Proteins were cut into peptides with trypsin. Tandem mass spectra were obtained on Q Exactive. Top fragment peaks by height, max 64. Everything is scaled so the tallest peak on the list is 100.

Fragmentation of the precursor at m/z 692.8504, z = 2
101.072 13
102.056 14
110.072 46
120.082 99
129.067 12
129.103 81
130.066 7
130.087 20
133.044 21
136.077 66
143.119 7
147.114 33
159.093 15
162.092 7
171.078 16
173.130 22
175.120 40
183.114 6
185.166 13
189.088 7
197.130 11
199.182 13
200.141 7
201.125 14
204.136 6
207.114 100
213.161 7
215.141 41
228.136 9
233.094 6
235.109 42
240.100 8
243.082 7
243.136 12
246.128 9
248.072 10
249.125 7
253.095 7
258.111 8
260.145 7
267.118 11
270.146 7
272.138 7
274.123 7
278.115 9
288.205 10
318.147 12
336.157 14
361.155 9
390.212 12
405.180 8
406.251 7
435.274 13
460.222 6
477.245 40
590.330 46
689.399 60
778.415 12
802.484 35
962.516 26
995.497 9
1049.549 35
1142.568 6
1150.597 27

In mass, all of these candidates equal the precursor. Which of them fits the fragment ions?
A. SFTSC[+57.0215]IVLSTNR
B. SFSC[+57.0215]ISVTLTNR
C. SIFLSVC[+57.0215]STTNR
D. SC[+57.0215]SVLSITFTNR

A = SFTSC[+57.0215]IVLSTNR.

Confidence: 99%
Annotation: 175.120 = y1, 390.212 = y3, 477.245 = y4, 590.330 = y5, 689.399 = y6, 802.484 = y7, 962.516 = y8, 1049.549 = y9, 1150.597 = y10, 235.109 = b2, 336.157 = b3, 995.497 = b9, 272.138 = y2-NH3, 460.222 = y4-NH3, 318.147 = b3-H2O, 405.180 = b4-H2O, 207.114 = a2, 171.078 = internal-TS-H2O, 173.130 = internal-LS-CO, 183.114 = internal-LS-H2O, 185.166 = internal-IV-CO, 189.088 = internal-TS, 201.125 = internal-LS, 213.161 = internal-IV, 246.128 = internal-C[+57.0215]I-CO, 248.072 = internal-SC[+57.0215], 249.125 = internal-FT, 274.123 = internal-C[+57.0215]I, 361.155 = internal-SC[+57.0215]I, 120.082 = immonium F, 133.044 = immonium C(cam)